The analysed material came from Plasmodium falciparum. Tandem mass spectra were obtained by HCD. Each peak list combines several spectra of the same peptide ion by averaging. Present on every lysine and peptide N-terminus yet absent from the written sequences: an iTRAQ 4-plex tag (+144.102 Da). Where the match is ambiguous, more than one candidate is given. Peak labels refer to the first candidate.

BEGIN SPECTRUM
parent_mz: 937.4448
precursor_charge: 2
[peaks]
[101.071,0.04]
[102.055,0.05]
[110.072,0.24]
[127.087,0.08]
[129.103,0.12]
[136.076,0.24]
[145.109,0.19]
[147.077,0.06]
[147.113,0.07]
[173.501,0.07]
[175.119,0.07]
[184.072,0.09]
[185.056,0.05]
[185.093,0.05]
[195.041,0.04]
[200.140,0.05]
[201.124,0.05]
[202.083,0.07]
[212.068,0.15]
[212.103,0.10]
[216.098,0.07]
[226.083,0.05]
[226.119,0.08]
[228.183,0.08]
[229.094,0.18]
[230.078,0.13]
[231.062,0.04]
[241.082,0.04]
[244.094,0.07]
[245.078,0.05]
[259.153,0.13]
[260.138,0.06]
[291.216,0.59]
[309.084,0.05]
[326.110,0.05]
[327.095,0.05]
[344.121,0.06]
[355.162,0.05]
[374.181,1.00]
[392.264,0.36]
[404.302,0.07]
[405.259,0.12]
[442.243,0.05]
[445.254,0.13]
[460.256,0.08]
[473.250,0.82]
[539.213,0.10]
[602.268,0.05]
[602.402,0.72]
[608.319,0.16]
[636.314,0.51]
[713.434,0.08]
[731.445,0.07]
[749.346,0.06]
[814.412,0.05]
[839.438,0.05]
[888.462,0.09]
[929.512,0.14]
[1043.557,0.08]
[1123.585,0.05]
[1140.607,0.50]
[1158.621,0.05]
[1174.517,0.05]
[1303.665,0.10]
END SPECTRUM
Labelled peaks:
291.216 → y1
392.264 → y2
602.402 → y4
731.445 → y5
259.153 → b1
374.181 → b2
473.250 → b3
636.314 → b4
713.434 → y5-H2O
929.512 → y7-H3PO4
1043.557 → y8-H3PO4
1140.607 → y9-H3PO4
1303.665 → y10-H3PO4
1174.517 → b9-H3PO4
445.254 → a3
608.319 → a4
888.462 → parent-H3PO4++
212.103 → int. PN
102.055 → immonium E
136.076 → immonium Y
145.109 → cleaved tag
Putative peptide: NDVYPNS[Phospho]EEPITK
Confidence: confident, 99%
Chemical formula: C73[13C]6H125N18[15N]2O30P | Calculated monoisotopic mass: 1872.8750 Da | Intensity explained: 66% | Stretches of unproven order: P5-E8, P10-I11